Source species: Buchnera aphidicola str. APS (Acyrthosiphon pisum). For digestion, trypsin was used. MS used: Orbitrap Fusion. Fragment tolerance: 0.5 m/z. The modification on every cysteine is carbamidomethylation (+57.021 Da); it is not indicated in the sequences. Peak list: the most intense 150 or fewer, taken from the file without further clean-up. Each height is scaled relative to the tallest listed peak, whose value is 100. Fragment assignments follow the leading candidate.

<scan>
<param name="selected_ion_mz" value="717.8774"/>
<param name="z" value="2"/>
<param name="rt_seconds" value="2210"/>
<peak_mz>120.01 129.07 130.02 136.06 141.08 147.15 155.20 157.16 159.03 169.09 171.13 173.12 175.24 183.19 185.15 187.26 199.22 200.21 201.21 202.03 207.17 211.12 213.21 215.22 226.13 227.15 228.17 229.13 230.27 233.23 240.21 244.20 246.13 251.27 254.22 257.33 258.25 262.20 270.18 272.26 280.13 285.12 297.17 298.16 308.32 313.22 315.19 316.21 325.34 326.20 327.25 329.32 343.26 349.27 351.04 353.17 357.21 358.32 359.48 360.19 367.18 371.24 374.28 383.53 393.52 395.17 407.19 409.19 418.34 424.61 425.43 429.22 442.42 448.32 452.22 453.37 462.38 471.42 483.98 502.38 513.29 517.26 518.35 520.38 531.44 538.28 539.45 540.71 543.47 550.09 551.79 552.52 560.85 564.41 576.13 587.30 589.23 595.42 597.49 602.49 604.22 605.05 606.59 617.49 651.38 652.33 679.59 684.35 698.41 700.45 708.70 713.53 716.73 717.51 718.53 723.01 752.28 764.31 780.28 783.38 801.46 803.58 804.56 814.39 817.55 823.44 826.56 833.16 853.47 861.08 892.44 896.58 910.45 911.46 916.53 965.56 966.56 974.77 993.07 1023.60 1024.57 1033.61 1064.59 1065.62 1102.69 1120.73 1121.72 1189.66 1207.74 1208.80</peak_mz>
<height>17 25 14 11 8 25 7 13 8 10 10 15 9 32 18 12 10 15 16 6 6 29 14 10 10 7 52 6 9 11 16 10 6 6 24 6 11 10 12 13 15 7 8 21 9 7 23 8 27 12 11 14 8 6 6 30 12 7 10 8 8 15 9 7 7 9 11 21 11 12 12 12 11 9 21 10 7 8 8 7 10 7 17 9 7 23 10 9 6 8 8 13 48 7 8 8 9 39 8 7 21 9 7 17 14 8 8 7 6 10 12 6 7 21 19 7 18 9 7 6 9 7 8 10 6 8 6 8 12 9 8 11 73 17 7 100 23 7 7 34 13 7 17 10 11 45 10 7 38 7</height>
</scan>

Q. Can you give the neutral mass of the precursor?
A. Applying (m/z − 1.00728) × 2 yields 1433.740 Da.

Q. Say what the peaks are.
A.
  147.15 y1 +K
  262.20 y2 +D
  409.19 y3 +F
  538.28 y4 +E
  651.38 y5 +I
  853.47 y7 +TT
  910.45 y8 +G
  1023.60 y9 +L
  1120.73 y10 +P
  560.85 y10++
  1207.74 y11 +S
  228.17 b2 +LN
  315.19 b3 +S
  244.20 y2-H2O
  892.44 y8-H2O
  1189.66 y11-H2O
  595.42 y11-H2O++
  211.12 b2-NH3
  297.17 b3-H2O
  298.16 b3-NH3
  395.17 b4-NH3
  564.41 b6-H2O
  200.21 a2
  120.01 immonium F
  539.45 y4 isotope
  911.46 y8 isotope
  1024.57 y9 isotope
  1121.72 y10 isotope
  1208.80 y11 isotope

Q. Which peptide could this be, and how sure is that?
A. LNSPLGTTIEFDK, 0.99